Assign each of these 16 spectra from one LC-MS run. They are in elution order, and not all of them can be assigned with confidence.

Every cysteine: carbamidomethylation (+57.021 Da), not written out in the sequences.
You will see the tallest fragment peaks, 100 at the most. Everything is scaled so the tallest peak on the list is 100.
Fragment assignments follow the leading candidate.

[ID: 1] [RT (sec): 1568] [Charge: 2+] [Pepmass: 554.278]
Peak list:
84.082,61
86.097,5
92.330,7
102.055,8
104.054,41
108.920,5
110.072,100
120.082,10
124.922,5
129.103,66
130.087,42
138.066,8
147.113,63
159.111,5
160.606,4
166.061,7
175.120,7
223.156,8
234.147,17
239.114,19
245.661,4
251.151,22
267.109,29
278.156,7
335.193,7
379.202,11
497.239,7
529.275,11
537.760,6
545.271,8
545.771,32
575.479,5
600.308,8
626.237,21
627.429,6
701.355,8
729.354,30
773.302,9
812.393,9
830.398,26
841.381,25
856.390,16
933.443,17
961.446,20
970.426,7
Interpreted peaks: 147.11 is y1 | 278.16 is y2 | 379.20 is y3 | 529.28 is b5 | 600.31 is b6 | 729.35 is b7 | 830.40 is b8 | 961.45 is b9 | 129.10 is y1-H2O | 130.09 is y1-NH3 | 933.44 is y9-H2O | 812.39 is b8-H2O | 545.27 is precursor-H2O^2 | 545.77 is precursor-NH3^2 | 84.08 is immonium K-NH3 | 102.06 is immonium E | 104.05 is immonium M
Proposed sequence: RGSVEAETMK [almost certain]
Chemical formula: C44H78N14O17S
Residues whose order the peaks leave open: R1-E5

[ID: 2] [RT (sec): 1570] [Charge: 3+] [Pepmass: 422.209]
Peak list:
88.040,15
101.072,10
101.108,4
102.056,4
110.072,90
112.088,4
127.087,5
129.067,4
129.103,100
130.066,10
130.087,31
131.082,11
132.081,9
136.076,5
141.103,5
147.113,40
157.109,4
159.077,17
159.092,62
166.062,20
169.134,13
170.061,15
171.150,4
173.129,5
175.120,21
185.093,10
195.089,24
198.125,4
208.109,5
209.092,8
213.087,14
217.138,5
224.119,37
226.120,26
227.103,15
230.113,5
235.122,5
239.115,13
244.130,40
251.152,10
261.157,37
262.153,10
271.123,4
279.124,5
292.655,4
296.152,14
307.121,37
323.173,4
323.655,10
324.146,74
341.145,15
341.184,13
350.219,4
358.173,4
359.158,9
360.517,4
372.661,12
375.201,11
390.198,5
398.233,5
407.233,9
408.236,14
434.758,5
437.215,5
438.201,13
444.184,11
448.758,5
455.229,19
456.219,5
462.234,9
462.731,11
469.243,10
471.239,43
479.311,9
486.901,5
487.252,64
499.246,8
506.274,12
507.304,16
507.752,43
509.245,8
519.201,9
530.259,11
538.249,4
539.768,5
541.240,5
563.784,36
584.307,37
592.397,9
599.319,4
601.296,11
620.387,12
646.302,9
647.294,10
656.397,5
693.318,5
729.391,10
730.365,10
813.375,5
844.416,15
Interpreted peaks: 147.11 is y1 | 261.16 is y2 | 131.08 is y2^2 | 390.20 is y3 | 487.25 is y4 | 244.13 is y4^2 | 601.30 is y5 | 729.39 is y6 | 844.42 is y7 | 471.24 is y8^2 | 539.77 is y9^2 | 324.15 is b2 | 129.10 is y1-H2O | 130.09 is y1-NH3 | 469.24 is y4-H2O | 235.12 is y4-H2O^2 | 462.23 is y8-H2O^2 | 462.73 is y8-NH3^2 | 647.29 is b5-NH3 | 296.15 is a2 | 341.15 is int. NPE | 341.18 is int. PDK | 358.17 is int. DKN | 455.23 is int. PDKN | 88.04 is immonium D | 101.11 is immonium K | 102.06 is immonium E | 110.07 is immonium H | 159.09 is immonium W
Proposed sequence: WHPDKNPENK [almost certain]
Chemical formula: C56H81N17O17
Residues whose order the peaks leave open: none

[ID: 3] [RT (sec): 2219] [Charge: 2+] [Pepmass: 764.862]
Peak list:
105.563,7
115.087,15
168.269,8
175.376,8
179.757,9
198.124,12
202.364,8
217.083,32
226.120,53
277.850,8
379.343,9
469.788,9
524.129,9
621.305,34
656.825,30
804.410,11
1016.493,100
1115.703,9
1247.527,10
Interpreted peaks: 804.41 is y7 | 1016.49 is y9 | 621.31 is y11^2 | 656.83 is y12^2 | 217.08 is b2 | 198.12 is int. PQ-CO | 226.12 is int. PQ
Proposed sequence: TDAPQPDVKDEEGK [highly likely]
Chemical formula: C63H101N17O27
Residues whose order the peaks leave open: T1-D2, P4-Q5, P6-D7, V8-K14

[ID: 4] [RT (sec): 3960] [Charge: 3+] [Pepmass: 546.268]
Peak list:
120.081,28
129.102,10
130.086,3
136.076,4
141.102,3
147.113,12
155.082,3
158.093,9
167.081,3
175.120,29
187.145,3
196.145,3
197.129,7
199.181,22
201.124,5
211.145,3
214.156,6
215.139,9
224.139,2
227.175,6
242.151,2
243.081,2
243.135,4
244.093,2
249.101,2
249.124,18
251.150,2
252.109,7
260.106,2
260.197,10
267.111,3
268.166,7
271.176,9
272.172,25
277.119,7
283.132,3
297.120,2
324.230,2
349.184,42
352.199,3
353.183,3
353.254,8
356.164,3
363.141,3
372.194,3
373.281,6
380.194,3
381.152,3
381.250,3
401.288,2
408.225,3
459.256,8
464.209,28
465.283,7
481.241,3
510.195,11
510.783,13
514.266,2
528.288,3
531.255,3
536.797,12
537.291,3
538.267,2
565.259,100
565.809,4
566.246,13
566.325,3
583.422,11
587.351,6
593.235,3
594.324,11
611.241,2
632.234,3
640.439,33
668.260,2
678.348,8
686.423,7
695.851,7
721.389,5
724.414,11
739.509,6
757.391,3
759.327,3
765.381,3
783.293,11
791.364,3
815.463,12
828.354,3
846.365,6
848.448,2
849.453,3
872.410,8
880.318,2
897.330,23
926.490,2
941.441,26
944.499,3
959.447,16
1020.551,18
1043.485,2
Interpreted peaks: 175.12 is y1 | 349.18 is y3 | 464.21 is y4 | 565.26 is y5 | 283.13 is y5^2 | 678.35 is y6 | 765.38 is y7 | 215.14 is b2 | 465.28 is b4 | 594.32 is b5 | 757.39 is b6 | 872.41 is b7 | 959.45 is b8 | 158.09 is y1-NH3 | 197.13 is b2-H2O | 224.14 is b4-H2O^2 | 941.44 is b8-H2O | 187.15 is a2 | 352.20 is int. TIH | 380.19 is int. IHE | 481.24 is int. TIHE | 136.08 is immonium Y
Proposed sequence: ITIHEYDSITDSSR [almost certain]
Chemical formula: C69H109N19O27
Residues whose order the peaks leave open: I1-T2, I3-H4
Probable co-eluting peptide: HNEETGDNVGPLIIK, 3+, precursor 545.95. Ions: 147.11 is y1 | 252.11 is b2 | 260.20 is y2 | 373.28 is y3 | 381.15 is b3 | 510.20 is b4 | 583.42 is y5 | 611.24 is b5 | 640.44 is y6 | 668.26 is b6 | 739.51 is y7 | 783.29 is b7 | 897.33 is b8

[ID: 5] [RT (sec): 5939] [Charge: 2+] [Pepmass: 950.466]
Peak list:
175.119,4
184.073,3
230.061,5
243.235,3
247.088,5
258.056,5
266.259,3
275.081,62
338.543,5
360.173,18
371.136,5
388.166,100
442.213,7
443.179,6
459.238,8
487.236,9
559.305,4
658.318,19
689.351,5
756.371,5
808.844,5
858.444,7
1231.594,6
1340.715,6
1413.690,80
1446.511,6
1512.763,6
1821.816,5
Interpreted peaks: 658.32 is y5 | 858.44 is y7 | 1413.69 is y12 | 1512.76 is y13 | 275.08 is b2 | 388.17 is b3 | 487.24 is b4 | 258.06 is b2-NH3 | 371.14 is b3-NH3 | 247.09 is a2 | 360.17 is a3 | 459.24 is a4 | 443.18 is int. PTDE
Proposed sequence: CNLVPTDEITVYYNAK [highly likely]
Chemical formula: C84H130N20O28S
Residues whose order the peaks leave open: C1-N2, P5-I9, T10-V11, Y12-K16

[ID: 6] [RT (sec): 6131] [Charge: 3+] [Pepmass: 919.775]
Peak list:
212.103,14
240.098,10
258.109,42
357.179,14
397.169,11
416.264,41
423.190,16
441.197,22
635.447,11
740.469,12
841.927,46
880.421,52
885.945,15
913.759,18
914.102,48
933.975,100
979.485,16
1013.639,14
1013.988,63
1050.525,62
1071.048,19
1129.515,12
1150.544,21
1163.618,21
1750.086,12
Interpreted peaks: 416.26 is y4 | 880.42 is y8 | 979.49 is y9 | 1050.53 is y10 | 1163.62 is y11 | 841.93 is y16^2 | 933.98 is y18^2 | 1013.99 is y19^2 | 1150.54 is y21^2 | 258.11 is b2 | 357.18 is b3 | 240.10 is b2-H2O | 441.20 is b4-NH3 | 913.76 is precursor-H2O^3 | 914.10 is precursor-NH3^3
Proposed sequence: QEVTCLCPSPDGLHLAVGYEDGAIR [highly likely]
Chemical formula: C117H185N33O40S2
Residues whose order the peaks leave open: Q1-E2, C5-L6, P8-S9, P10-H14, G18-D21, G22-R25

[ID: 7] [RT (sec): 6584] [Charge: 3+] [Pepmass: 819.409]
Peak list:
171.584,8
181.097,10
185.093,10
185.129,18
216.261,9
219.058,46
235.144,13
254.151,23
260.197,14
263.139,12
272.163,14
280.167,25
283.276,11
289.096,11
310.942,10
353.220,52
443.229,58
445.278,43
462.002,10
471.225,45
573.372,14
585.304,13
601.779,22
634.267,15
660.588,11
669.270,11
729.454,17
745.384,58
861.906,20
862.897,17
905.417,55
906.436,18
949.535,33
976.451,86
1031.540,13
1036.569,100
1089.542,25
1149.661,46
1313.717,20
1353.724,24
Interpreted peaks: 260.20 is y2 | 445.28 is y4 | 745.38 is y7 | 905.42 is y8 | 976.45 is y9 | 1089.54 is y10 | 861.91 is y15^2 | 185.13 is b2 | 272.16 is b3 | 254.15 is b3-H2O | 353.22 is b4-H2O | 289.10 is int. ACG | 634.27 is int. PTFCQ
Proposed sequence: ALSVVYTPTFCQLACGQDGQLK [highly likely]
Chemical formula: C107H170N28O34S2
Residues whose order the peaks leave open: A1-L2, V4-T7, P8-Q12, G16-D18, G19-Q20, L21-K22

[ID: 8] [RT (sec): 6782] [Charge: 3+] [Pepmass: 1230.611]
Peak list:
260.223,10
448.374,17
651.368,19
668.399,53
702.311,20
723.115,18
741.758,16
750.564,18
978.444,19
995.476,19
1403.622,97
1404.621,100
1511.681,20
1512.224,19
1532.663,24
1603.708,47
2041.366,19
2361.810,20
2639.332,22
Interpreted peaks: 1403.62 is y12 | 702.31 is y12^2 | 1532.66 is y13 | 1603.71 is y14 | 668.40 is b6 | 651.37 is b6-NH3 | 1404.62 is y12 iso1
Proposed sequence: LLNVEVPQNVGLEQEPVEVAEPEEAEEEQEVSK [about even]

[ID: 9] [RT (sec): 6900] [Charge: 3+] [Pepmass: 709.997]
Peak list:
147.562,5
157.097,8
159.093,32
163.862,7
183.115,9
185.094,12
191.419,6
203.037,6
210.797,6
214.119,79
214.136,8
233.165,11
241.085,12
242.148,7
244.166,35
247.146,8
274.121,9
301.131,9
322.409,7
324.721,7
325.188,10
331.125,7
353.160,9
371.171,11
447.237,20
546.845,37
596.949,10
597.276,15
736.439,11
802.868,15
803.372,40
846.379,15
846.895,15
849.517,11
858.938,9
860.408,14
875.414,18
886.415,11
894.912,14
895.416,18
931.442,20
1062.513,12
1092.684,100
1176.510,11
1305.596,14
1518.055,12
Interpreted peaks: 447.24 is y3 | 860.41 is y6 | 931.44 is y7 | 1176.51 is y9 | 802.87 is y12^2 | 846.38 is y13^2 | 894.91 is y14^2 | 241.09 is b2 | 886.42 is y14-NH3^2 | 353.16 is int. PSW-H2O | 371.17 is int. PSW | 159.09 is immonium W | 895.42 is y14^2 iso1
Proposed sequence: [Gln->pyro-Glu]-QEVPSWLENMAFEHHYK [almost certain]
Chemical formula: C98H134N24O28S
Residues whose order the peaks leave open: Q1-E2, W6-E8, N9-M10, F12-H14, H15-K17

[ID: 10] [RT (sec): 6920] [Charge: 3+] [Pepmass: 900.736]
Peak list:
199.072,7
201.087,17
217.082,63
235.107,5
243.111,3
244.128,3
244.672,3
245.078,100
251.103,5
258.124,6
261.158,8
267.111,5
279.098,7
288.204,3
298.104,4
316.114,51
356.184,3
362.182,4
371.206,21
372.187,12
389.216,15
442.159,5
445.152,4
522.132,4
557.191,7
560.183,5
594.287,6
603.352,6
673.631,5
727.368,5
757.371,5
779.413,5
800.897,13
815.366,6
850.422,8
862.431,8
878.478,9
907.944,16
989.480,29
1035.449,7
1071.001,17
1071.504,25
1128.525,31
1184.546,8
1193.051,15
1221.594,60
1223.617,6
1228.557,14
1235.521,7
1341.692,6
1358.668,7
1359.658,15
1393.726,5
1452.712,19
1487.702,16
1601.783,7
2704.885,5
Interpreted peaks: 261.16 is y2 | 389.22 is y3 | 603.35 is y5 | 878.48 is y7 | 1221.59 is y10 | 1358.67 is y11 | 1487.70 is y12 | 800.90 is y13^2 | 850.42 is y14^2 | 907.94 is y15^2 | 989.48 is y16^2 | 1071.00 is y17^2 | 1128.53 is y18^2 | 1193.05 is y19^2 | 1228.56 is y20^2 | 245.08 is b2 | 316.11 is b3 | 445.15 is b4 | 560.18 is b5 | 244.13 is y2-NH3 | 371.21 is y3-H2O | 372.19 is y3-NH3 | 1184.55 is y19-NH3^2 | 298.10 is b3-H2O | 217.08 is a2 | 201.09 is int. EA | 243.11 is int. QN | 251.10 is int. DY-CO | 267.11 is int. EH | 279.10 is int. DY | 442.16 is int. DYY | 557.19 is int. DYYD | 1071.50 is y17^2 iso1
Proposed sequence: DEAEDYYDVIEHPMDFQTIQNK [almost certain]
Chemical formula: C118H170N28O43S
Residues whose order the peaks leave open: D1-E2, P13-D15, F16-Q17, T18-I19, N21-K22

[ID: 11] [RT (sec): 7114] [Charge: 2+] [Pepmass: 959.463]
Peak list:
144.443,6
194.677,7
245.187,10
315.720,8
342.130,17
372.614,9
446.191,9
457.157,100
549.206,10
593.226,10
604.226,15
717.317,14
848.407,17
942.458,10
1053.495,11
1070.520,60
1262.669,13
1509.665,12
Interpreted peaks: 245.19 is y2 | 848.41 is y7 | 942.46 is b8 | 1070.52 is b9 | 1053.50 is b9-NH3 | 342.13 is int. PED | 457.16 is int. PEDD | 604.23 is int. PEDDF
Proposed sequence: ILTEQNQDQPEDDFII [about even]

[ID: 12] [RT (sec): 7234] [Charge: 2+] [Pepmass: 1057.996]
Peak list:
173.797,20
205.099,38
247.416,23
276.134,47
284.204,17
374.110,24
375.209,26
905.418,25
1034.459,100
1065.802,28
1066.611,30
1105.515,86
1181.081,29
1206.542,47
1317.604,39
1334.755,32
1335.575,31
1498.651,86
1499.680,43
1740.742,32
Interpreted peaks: 905.42 is y8 | 1034.46 is y9 | 1105.52 is y10 | 1206.54 is y11 | 1335.58 is y12 | 1498.65 is y13 | 1740.74 is y15 | 205.10 is b2 | 276.13 is b3 | 375.21 is b4
Proposed sequence: GFAVLEYETAEMAEAAQER [almost certain]
Chemical formula: C91H139N23O33S
Residues whose order the peaks leave open: G1-F2, L5-E6, M12-R19

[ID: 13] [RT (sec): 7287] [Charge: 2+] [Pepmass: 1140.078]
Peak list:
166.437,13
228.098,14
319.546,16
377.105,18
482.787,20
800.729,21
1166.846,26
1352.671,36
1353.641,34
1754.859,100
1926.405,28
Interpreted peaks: 1352.67 is y11 | 1754.86 is y15
Proposed sequence: VPGLGTPSFAPYEANVDFEIR [about even]

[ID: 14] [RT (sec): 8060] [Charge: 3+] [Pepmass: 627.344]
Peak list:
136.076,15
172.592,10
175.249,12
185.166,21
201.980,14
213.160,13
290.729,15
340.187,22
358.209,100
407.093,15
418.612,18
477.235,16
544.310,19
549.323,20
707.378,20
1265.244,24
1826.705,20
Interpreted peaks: 358.21 is y3 | 544.31 is y5 | 707.38 is y6 | 213.16 is b2 | 185.17 is a2 | 477.24 is int. LFDT | 136.08 is immonium Y
Proposed sequence: IVLFDTLLEEYSVPNK [highly likely]
Chemical formula: C88H138N18O27
Residues whose order the peaks leave open: I1-V2, L3-E10, S12-V13, P14-K16

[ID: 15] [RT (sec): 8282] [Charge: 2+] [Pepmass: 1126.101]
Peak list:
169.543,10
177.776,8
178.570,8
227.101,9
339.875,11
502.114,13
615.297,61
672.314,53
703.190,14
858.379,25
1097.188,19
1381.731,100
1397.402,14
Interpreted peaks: 615.30 is y6 | 672.31 is y7 | 858.38 is y8 | 1381.73 is y13
Proposed sequence: SLLEANEIPSLILWGPPGCGK [about even]

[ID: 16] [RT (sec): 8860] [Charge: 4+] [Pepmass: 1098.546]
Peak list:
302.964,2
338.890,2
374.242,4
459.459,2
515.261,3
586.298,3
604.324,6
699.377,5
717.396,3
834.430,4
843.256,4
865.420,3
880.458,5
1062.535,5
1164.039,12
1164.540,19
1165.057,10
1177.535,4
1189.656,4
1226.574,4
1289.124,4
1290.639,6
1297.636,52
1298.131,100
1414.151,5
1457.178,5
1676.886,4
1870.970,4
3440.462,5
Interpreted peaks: 374.24 is y3 | 604.32 is y5 | 834.43 is y7 | 1062.54 is y9 | 1177.54 is y10 | 1290.64 is y11 | 1164.04 is y19^2 | 1297.64 is y22^2 | 865.42 is y22^3 | 1457.18 is y25^2 | 717.40 is b8 | 880.46 is b9 | 1189.66 is b12 | 1289.12 is y22-NH3^2 | 586.30 is b7-H2O | 699.38 is b8-H2O | 1164.54 is y19^2 iso1 | 1298.13 is y22^2 iso1
Proposed sequence: ASIGAGFIYPLVGTMSTMPGLPTRPCFYDIDLDTETEQVK [highly likely]
Chemical formula: C196H304N46O62S3
Residues whose order the peaks leave open: A1-I8, P10-V12, G13-M15, S16-M18, P19-L21, P22-D29, L32-D33, T34-E35, T36-E37, Q38-K40

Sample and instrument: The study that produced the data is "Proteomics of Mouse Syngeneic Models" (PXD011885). The sample was prepared from Mus musculus. Ten commonly used mouse syngeneic tumor models were characterised by proteomics, alongside genomics and transcriptomics, to compare them with human tumors for immuno-oncology model selection. Cells grown in vitro and tumors grown in immunocompetent strain-matched mice were split into membrane-enriched and soluble fractions. These runs are membrane fractions, one per model. Sample conditions: strain: EL4; tumor type: T cell lymphoma; extract: membrane-enriched fraction. For digestion, trypsin was used. Spectra were acquired by HCD fragmentation; the instrument was Q Exactive.